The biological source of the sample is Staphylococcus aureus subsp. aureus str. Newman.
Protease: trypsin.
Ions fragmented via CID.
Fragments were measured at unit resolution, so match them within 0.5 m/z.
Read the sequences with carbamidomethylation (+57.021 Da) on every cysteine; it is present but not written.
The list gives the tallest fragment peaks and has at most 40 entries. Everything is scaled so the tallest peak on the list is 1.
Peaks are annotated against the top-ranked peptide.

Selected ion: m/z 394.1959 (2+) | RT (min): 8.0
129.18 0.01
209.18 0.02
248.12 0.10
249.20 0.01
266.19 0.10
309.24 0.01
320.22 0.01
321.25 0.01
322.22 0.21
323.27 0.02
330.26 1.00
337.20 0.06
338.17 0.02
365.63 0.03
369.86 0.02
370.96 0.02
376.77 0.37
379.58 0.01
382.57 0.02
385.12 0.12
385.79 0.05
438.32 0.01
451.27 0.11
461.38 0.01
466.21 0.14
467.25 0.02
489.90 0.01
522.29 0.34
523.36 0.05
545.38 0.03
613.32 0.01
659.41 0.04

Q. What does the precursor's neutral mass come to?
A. Take the m/z, subtract 1.00728, multiply what remains by 2, and you get 786.377 Da.

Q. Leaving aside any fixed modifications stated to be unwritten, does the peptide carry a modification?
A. Nope.

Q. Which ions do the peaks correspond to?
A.
| m/z | ion |
|---|---|
| 322.22 | y2 |
| 451.27 | y3 |
| 522.29 | y4 |
| 659.41 | y5 |
| 330.26 | y5++ |
| 365.63 | y6++ |
| 266.19 | b3 |
| 337.20 | b4 |
| 466.21 | b5 |
| 613.32 | b6 |
| 248.12 | b3-H2O |
| 385.12 | precursor-H2O++ |
| 467.25 | b5 isotope |
| 523.36 | y4 isotope |

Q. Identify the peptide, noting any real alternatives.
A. GAHAEFR
Estimated confidence: very high, 99%

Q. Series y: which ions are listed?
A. y2, y3, y4, y5 and y6.

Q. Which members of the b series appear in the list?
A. b3, b4, b5 and b6.

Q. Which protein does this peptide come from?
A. Bacterial non-heme ferritin (ftnA, Q99SZ3), residues 65 to 71.

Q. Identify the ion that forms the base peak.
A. The peak at m/z 330.26 comes from y5++, that is, the last 5 residues (HAEFR), charge 2+.